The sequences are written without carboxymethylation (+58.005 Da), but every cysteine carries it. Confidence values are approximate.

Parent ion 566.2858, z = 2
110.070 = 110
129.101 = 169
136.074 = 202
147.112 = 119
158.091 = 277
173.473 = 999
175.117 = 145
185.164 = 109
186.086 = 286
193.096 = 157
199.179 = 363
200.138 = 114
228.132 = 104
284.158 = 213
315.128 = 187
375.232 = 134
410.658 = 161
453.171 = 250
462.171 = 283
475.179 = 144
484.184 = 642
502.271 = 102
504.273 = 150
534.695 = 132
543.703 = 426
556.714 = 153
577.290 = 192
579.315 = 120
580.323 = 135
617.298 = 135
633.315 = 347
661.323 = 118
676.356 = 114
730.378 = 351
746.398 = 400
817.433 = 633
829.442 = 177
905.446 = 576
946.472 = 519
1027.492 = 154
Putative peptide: NAEALEELSR
Match confidence: 0.99
Not ruled out: none
Modified residues: none
Molecular formula: C46H78N14O19
Monoisotopic mass: 1130.5568 Da
Precursor mass error: +0.2 ppm
Share of listed intensity explained: 30%
Residues whose order the peaks leave open: N1-A2, L8-S9
Identified fragments:
110.070 = 110 <n/a>
129.101 = 169 <n/a>
136.074 = 202 <n/a>
147.112 = 119 <n/a>
158.091 = 277 <a2>
173.473 = 999 <n/a>
175.117 = 145 <y1>
185.164 = 109 <n/a>
186.086 = 286 <b2>
193.096 = 157 <n/a>
199.179 = 363 <n/a>
200.138 = 114 <n/a>
228.132 = 104 <n/a>
284.158 = 213 <n/a>
315.128 = 187 <b3>
375.232 = 134 <y3>
410.658 = 161 <n/a>
453.171 = 250 <n/a>
462.171 = 283 <n/a>
475.179 = 144 <n/a>
484.184 = 642 <n/a>
502.271 = 102 <n/a>
504.273 = 150 <y4>
534.695 = 132 <n/a>
543.703 = 426 <n/a>
556.714 = 153 <n/a>
577.290 = 192 <n/a>
579.315 = 120 <n/a>
580.323 = 135 <n/a>
617.298 = 135 <n/a>
633.315 = 347 <y5>
661.323 = 118 <n/a>
676.356 = 114 <n/a>
730.378 = 351 <n/a>
746.398 = 400 <y6>
817.433 = 633 <y7>
829.442 = 177 <n/a>
905.446 = 576 <n/a>
946.472 = 519 <y8>
1027.492 = 154 <n/a>

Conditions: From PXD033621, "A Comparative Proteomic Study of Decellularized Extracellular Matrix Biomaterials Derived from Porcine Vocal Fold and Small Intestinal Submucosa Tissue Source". The sample is from Sus scrofa. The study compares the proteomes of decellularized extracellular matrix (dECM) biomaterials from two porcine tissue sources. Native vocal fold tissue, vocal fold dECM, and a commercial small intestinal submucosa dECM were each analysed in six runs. Vocal fold dECM made by NaCl lysis, nuclease and isopropanol washes, then cryomilling. Lysates run as a single stacking gel band, reduced with DTT, alkylated with iodoacetic acid, trypsin digested. Nano-LC C18 3 h gradient, Orbitrap Fusion, HCD top speed. Recorded for this sample: material: vocal fold; treatment: decellularized. Proteins were proteolysed with trypsin. Acquisition instrument: Orbitrap Fusion.